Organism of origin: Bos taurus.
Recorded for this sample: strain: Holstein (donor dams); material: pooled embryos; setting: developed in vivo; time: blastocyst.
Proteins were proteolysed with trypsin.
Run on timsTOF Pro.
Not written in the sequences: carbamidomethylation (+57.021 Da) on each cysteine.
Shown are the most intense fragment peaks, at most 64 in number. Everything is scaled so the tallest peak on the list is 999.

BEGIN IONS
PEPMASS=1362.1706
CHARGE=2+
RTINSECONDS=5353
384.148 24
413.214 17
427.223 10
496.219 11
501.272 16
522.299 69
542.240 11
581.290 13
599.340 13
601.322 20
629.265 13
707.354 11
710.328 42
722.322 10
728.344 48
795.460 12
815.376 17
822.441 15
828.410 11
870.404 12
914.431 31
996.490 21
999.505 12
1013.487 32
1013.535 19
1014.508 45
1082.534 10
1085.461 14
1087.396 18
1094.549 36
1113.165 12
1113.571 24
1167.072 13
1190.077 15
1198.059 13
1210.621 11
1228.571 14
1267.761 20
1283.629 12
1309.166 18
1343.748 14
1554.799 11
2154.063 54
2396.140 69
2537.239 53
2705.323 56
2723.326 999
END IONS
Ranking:
#1 VSPETVDSVVVGNVMQSSSDAIYLAR - probable
Modifications: none; Mass error: -8.0 ppm; Share of listed intensity explained: 66%; Protein match: 3-ketoacyl-CoA thiolase, mitochondrial (ACAA2, Q3T0R7); Location: 46-71; Species: Bos taurus; Measured neutral mass: 2722.327 Da
Identified fragments:
- 2723.326: parent
- 522.299: y4
- 2537.239: y24
- 728.344: b7
- 710.328: b7-H2O
- 1094.549: b11-H2O
- 914.431: b9
- 1013.535: b10
- 815.376: b8
- 1283.629: b13
- 1210.621: y11
- 1082.534: y10